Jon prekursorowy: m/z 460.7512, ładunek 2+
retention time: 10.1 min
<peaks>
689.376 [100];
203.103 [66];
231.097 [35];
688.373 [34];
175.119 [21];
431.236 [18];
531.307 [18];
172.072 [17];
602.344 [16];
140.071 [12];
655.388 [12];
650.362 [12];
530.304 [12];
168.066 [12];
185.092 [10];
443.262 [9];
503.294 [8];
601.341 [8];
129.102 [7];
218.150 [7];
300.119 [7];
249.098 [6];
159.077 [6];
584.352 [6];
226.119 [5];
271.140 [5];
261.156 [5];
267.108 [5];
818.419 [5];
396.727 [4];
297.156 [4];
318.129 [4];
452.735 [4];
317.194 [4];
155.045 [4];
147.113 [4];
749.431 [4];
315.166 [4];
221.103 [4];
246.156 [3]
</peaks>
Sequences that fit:
- GNVFK(gg)NK (0.90)
Modified residues: a diglycine remnant of ubiquitin on K5 | Formula: C40H65N13O12 | Calculated mass: 919.4876 Da | Error: +0.3 ppm | Backbone bonds with an ion: 5 of 6 | Protein match: Ribosomal protein L19 (A0A0F7SLK1) | Protein positions: 132-138 | Taxon: Phaffia rhodozyma | Order not fixed by the main ion series: G1-N2
Peak identities: y(1)-H2O+ at 129.102 | y(1)+ at 147.113 | b(2)-NH3+ at 155.045 | b(2)+ at 172.072 | y(2)+ at 261.156 | b(3)+ at 271.140 | y(3)+ at 503.294 | y(4)+ at 650.362 | y(5)+ at 749.431

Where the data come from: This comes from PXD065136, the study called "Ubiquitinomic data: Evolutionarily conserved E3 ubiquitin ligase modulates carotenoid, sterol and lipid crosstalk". Sampled organism(s): Phaffia rhodozyma. The sample: strain: CBS 6938; genotype: wild type; material: cells; time: 12 h culture; extract: K-ε-GG ubiquitin remnant peptide enrichment. Enzymatic digestion was performed using trypsin. Spectra from Q Exactive HF-X, fragmentation method HCD.